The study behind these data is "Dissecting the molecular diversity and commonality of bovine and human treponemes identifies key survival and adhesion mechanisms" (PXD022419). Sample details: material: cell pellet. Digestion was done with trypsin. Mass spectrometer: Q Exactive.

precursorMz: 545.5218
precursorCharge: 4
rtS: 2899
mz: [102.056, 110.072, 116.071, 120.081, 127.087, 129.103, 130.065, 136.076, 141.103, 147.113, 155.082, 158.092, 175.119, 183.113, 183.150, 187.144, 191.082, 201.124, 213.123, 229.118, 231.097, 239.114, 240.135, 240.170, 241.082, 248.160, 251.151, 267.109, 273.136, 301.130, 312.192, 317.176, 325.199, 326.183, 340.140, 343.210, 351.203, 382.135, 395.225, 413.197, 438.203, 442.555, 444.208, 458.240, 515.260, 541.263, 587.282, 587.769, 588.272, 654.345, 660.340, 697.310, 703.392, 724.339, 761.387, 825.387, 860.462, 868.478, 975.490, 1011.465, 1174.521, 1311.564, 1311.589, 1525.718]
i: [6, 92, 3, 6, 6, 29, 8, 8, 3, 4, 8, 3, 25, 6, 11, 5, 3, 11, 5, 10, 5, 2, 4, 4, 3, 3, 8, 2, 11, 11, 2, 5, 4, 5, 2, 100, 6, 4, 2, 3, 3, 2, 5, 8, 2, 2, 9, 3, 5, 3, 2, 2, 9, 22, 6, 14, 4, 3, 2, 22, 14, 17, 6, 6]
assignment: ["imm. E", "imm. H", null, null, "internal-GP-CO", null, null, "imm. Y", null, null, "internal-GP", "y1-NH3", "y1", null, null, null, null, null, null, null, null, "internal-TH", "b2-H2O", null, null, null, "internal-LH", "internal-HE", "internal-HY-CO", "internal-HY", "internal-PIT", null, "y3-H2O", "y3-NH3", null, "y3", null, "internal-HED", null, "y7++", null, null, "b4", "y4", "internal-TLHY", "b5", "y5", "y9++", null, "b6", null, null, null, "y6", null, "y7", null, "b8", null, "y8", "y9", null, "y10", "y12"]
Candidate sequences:
* KEEGPITLHYWTHEDPAR (0.99)
Elemental formula: C98H143N27O30
Calculated monoisotopic mass: 2178.0494 Da
Cleavages seen: 12 of 17
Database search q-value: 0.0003
Source protein: ABC transporter substrate-binding protein (HMPREF9195_00521, A0AA87NSU5)
Residues: 26-43
Order taken from the database: K1-G4, T7-L8, P16-A17